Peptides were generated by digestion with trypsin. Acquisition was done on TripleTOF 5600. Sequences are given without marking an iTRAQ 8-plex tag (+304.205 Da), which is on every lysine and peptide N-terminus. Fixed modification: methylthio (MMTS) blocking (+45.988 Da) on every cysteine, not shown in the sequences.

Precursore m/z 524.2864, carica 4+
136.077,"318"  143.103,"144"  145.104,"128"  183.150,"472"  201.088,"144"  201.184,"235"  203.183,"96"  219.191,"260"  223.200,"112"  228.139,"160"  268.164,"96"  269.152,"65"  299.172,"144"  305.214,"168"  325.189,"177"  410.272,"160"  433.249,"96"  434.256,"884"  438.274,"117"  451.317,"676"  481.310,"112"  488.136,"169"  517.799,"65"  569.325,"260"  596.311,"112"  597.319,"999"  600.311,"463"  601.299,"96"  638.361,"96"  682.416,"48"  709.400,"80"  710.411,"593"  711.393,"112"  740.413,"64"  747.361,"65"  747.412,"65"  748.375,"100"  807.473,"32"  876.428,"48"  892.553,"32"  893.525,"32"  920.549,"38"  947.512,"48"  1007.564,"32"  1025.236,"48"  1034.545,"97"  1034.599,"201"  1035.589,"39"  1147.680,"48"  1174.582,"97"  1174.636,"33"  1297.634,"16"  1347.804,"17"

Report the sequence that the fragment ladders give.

The neutral mass of the precursor (m/z 524.2864, 4+) is 2093.116 Da.

y ladder from the C-terminus, baseline water + proton = 19.018:
y1 451.317: +432.299 = K(+304.21)
y2 600.311: +148.994 = C(+45.99)
y4 876.428: +276.117 = a gap (could be E + F, in either order)
y(n) 1174.582: +298.154 = a gap that this step does not resolve
The last y ion falls 919.54 short of MH+, which corresponds to a gap that this step does not resolve

b series read N-terminus first; origin at a proton (1.007):
b1 434.256: +433.249 = E with the terminal +304.21
b2 597.319: +163.063 = Y
b3 710.411: +113.092 = L/I
b5 920.549: +210.138 = a gap (could be L/I + P, in either order)
b(n) 1034.599: +114.050 = a gap consistent with N, or G + G
b(n) 1147.680: +113.081 = L/I

Joining the ladders at b 1147.680 and y 876.428: 71.02 = A

Partial sequence: EYL{210.138}{114.050}LA{276.117}CK. Any L could be I.

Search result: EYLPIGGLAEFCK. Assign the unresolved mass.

- PI: calculated 210.137, observed 210.138
- GG: calculated 114.043, observed 114.050
- EF: calculated 276.111, observed 276.117
Total: 2093.115 Da calculated, 2093.116 Da from the precursor.

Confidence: confident, 99%
Interpreted peaks: 136.077 [immonium Y] | 201.088 [internal-AE] | 268.164 [internal-PIG] | 299.172 [internal-GGLA] | 305.214 [intact tag] | 325.189 [internal-PIGG] | 434.256 [b1] | 438.274 [internal-PIGGL] | 451.317 [y1] | 569.325 [a2] | 597.319 [b2] | 600.311 [y2] | 682.416 [a3] | 710.411 [b3] | 740.413 [y11-18(2+)] | 876.428 [y4] | 920.549 [b5] | 1034.599 [b7] | 1147.680 [b8] | 1174.582 [y8]